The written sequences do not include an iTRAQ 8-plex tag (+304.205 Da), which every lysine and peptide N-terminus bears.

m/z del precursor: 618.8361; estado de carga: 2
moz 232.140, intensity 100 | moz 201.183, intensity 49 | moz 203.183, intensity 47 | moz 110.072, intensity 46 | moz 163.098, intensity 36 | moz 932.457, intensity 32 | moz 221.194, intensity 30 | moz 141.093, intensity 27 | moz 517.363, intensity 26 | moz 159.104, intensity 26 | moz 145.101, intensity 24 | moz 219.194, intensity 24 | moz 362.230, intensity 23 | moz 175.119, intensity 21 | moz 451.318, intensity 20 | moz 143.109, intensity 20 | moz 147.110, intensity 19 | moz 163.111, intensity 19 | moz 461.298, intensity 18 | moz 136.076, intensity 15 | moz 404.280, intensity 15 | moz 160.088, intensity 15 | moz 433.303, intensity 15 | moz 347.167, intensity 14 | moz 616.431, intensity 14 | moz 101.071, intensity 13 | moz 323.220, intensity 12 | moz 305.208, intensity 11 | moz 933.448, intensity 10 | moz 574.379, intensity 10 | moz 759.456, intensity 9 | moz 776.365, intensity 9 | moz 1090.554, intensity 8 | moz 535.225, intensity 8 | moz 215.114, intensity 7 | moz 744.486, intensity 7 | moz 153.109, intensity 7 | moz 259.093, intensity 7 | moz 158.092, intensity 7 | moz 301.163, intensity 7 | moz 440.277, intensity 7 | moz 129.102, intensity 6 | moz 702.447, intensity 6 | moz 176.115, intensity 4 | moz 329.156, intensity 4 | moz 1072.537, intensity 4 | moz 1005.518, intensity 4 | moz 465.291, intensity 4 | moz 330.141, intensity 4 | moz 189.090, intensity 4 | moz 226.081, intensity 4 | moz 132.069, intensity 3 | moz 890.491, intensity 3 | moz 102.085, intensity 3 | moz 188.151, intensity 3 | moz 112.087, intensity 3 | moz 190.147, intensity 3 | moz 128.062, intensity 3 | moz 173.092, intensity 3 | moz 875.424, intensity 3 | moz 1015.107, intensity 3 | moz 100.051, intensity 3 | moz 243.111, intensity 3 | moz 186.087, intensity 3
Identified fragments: 175.119 [y1 +R], 232.140 [y2 +G], 347.167 [y3 +N[Deamidated]], 535.225 [y5 +GM], 776.365 [y7 +LQ], 875.424 [y8 +V], 362.230 [b1 +G], 461.298 [b2 +V], 574.379 [b3 +L], 702.447 [b4 +Q], 759.456 [b5 +G], 890.491 [b6 +M], 1005.518 [b7 +N[Deamidated]], 158.092 [y1-17], 215.114 [y2-17], 329.156 [y3-18], 330.141 [y3-17], 433.303 [a2], 101.071 [Q immonium], 112.087 [R-17 immonium], 305.208 [tag ion]
Peptide call: GVLQGMN[Deamidated]GR - 99%
Modifications: deamidation on N7
Matched intensity: 32%
Cleavages seen: 8 of 8
Order taken from the database: none

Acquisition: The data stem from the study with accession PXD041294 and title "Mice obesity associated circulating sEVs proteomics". Conditions of this sample: organism: Mus musculus; strain: C57BL/6; material: circulating small extracellular vesicles from blood; extract: ultracentrifugation-purified small extracellular vesicles, tryptic peptides; diet: control diet and high fat diet samples mixed (iTRAQ). Digest: trypsin. Spectra from Q Exactive.